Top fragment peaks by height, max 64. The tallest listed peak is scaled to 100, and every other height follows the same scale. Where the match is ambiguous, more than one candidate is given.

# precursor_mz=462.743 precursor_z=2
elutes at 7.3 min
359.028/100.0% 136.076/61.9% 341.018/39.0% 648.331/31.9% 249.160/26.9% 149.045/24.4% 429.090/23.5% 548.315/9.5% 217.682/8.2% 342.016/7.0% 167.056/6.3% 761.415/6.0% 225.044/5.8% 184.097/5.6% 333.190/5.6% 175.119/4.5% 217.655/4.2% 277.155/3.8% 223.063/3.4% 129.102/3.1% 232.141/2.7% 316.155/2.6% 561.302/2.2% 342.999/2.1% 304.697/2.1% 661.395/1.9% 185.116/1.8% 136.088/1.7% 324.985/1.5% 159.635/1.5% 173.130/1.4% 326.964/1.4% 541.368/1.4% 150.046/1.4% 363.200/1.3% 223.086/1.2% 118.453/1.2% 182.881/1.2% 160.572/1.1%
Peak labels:
136.08,imm. Y
175.12,y1
232.14,y2
249.16,a2
277.16,b2
333.19,y3
561.30,y4
648.33,y5
761.42,y6
Candidate sequences:
* YLSK(succ)TGR, probability 0.99
Modified residues: succinylation on K4 | Protein's organism: Mus musculus | Precursor neutral mass: 923.471 Da | Stretches of unproven order: none

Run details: Source organism: Mus musculus. The sample: strain: C57BL/6; material: brain tissue; treatment: sham (saline injection); time: 3 days after surgery; extract: succinyllysine-enriched peptides. The peptides come from proteins digested with trypsin. Instrument: Q Exactive HF, HCD.